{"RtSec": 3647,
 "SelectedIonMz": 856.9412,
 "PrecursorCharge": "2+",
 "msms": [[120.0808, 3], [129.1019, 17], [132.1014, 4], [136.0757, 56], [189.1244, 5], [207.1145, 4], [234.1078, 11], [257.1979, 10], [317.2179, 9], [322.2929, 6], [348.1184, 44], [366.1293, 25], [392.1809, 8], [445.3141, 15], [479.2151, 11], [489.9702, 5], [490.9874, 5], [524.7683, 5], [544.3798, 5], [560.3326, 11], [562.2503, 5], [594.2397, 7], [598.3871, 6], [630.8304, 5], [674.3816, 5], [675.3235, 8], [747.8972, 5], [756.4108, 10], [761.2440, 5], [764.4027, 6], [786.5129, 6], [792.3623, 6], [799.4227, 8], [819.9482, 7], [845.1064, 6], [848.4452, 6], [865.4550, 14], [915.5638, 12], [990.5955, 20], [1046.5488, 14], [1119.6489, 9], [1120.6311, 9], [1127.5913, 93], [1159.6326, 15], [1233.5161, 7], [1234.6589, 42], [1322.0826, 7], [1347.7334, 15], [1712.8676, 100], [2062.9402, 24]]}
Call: DSYLDEGFLLDKKIG
Confidence: 99%
Other candidates: -
PTMs: none; Molecular formula: C78H121N17O26; Error: +0.6 ppm; Share of listed intensity explained: 57%; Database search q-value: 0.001; Residues whose order the peaks leave open: S2-Y3, G7-F8, I14-G15
Fragment assignments:
120.0808	imm(F)
136.0757	imm(Y)
189.1244	y2
257.1979	int(KK)
317.2179	y3
348.1184	b3-18
366.1293	b3
392.1809	int(YLD)
445.3141	y4
479.2151	b4
560.3326	y5
594.2397	b5
674.3816	y12^2
786.5129	y7
799.4227	y14^2
915.5638	y8-18
990.5955	y9
1119.6489	y10
1234.6589	y11
1347.7334	y12
1712.8676	precursor

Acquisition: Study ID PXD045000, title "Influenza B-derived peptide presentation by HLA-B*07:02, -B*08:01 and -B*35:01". Material from Homo sapiens was analysed. Sample conditions: strain: C1R.B*07:02; material: B-lymphoblastoid cells; genotype: transfected with HLA-B*07:02; treatment: uninfected; extract: HLA class I peptides immunopurified with W6/32 antibody; fraction: pool 7. The peptides under study were measured in the absence of a protease digestion step. Acquisition was done on Q Exactive.